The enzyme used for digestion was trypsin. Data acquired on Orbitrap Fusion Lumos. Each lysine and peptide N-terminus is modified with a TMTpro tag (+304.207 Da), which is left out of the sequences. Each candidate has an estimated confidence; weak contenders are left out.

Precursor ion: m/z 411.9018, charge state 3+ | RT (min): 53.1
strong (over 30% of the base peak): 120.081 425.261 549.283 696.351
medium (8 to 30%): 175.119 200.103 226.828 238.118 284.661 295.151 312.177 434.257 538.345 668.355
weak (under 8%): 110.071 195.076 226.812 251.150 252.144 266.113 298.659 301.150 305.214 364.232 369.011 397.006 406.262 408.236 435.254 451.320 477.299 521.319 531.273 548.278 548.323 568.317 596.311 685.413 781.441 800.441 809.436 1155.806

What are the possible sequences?
EDFIIHR
Probability correct: 99%
Lower-ranked matches: nothing close

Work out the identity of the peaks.
175.12 → y1+
312.18 → y2+
425.26 → y3+
538.35 → y4+
685.41 → y5+
800.44 → y6+
434.26 → b1+
549.28 → b2+
696.35 → b3+
809.44 → b4+
295.15 → y2-NH3+
408.24 → y3-NH3+
521.32 → y4-NH3+
531.27 → b2-H2O+
406.26 → a1+
668.36 → a3+
781.44 → a4+
251.15 → int IH
364.23 → int IIH
110.07 → Imm-H
120.08 → Imm-F
305.21 → intact tag

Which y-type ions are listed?
y1, y2, y3, y4, y5 and y6.

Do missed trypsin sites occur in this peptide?
Zero missed sites.

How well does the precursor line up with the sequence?
The error is -0.2 ppm, given a calculated m/z of 411.9019.